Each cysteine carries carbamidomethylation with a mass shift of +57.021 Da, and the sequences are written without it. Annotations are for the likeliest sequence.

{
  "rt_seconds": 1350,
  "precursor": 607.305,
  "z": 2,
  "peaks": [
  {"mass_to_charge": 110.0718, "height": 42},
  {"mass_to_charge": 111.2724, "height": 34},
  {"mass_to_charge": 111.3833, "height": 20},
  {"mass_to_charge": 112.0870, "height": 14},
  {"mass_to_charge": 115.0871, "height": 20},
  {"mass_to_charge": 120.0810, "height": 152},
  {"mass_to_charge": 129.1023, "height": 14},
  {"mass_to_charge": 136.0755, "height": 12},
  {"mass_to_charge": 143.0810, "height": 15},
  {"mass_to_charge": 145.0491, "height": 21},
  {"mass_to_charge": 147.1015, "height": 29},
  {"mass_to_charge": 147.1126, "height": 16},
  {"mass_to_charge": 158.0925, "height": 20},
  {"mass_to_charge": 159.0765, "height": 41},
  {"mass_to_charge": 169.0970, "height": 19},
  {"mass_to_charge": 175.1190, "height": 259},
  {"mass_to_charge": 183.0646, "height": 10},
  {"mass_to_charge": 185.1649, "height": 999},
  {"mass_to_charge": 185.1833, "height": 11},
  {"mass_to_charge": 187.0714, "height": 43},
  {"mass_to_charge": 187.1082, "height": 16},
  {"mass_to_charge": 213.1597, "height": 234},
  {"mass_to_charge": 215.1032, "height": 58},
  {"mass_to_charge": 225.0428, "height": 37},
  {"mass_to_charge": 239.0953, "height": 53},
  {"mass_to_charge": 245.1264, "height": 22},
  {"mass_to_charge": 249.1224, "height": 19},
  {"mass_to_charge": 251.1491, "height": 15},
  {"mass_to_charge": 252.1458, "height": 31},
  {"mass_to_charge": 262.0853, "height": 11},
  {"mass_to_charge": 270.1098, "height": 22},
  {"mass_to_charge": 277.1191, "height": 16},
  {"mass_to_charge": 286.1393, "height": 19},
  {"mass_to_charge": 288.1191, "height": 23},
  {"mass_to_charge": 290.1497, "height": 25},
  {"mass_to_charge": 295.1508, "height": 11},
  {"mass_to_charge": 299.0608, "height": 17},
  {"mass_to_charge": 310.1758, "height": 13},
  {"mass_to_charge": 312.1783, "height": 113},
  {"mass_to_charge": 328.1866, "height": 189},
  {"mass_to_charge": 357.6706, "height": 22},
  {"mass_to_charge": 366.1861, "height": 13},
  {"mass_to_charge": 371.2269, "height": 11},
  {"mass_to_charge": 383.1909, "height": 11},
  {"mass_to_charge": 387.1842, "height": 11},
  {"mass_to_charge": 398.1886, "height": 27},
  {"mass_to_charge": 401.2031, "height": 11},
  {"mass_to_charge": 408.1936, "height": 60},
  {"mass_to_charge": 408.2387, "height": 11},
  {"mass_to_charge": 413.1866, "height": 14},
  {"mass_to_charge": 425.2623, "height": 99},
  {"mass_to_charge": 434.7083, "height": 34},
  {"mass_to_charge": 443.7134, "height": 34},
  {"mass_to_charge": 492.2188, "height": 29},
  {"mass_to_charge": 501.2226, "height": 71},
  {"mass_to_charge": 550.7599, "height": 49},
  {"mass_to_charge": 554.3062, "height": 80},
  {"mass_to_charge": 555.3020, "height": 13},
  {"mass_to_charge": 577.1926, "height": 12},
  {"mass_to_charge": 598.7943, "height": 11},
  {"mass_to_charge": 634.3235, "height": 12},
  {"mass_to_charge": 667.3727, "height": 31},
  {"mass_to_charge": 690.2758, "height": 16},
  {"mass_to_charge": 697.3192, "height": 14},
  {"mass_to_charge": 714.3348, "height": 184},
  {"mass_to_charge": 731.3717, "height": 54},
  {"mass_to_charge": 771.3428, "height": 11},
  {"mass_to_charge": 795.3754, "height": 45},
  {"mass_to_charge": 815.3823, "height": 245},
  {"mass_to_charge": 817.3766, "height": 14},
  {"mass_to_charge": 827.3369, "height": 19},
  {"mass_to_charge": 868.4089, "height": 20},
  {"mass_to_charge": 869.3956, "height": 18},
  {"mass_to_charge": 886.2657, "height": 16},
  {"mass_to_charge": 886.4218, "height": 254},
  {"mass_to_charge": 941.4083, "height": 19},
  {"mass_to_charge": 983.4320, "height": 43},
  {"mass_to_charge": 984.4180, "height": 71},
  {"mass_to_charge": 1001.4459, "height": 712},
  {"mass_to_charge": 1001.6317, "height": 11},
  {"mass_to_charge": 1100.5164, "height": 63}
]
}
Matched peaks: 175.12 = y1 | 312.18 = y2 | 425.26 = y3 | 554.31 = y4 | 714.33 = y5 | 357.67 = y5^2 | 815.38 = y6 | 408.19 = y6^2 | 886.42 = y7 | 443.71 = y7^2 | 1001.45 = y8 | 501.22 = y8^2 | 1100.52 = y9 | 550.76 = y9^2 | 213.16 = b2 | 328.19 = b3 | 158.09 = y1-NH3 | 295.15 = y2-NH3 | 408.24 = y3-NH3 | 868.41 = y7-H2O | 869.40 = y7-NH3 | 434.71 = y7-H2O^2 | 983.43 = y8-H2O | 984.42 = y8-NH3 | 492.22 = y8-H2O^2 | 310.18 = b3-H2O | 185.16 = a2 | 598.79 = p-NH3^2 | 159.08 = int(DA-CO) | 187.07 = int(DA) | 187.11 = int(VD-CO) | 215.10 = int(VD) | 251.15 = int(LH) | 262.09 = int(TC) | 270.11 = int(DAT-H2O) | 286.14 = int(VDA) | 288.12 = int(DAT) | 387.18 = int(VDAT) | 110.07 = Imm-H | 112.09 = Imm-R-NH3
Top candidate: LVDATCELHR (99%)
Modified residues: only the fixed ones; Share of listed intensity explained: 82%; Backbone bonds with an ion: 9 of 9; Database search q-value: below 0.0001; Measured neutral mass: 1212.595 Da; Stretches of unproven order: none

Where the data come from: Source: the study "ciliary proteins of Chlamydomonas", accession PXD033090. Sample species: Chlamydomonas reinhardtii. Conditions of this sample: strain: 21gr (CC-1690, mt+); genotype: wild type; material: cilia. The enzyme used for digestion was trypsin. Instrument used: Q Exactive HF. Fragmentation used: HCD.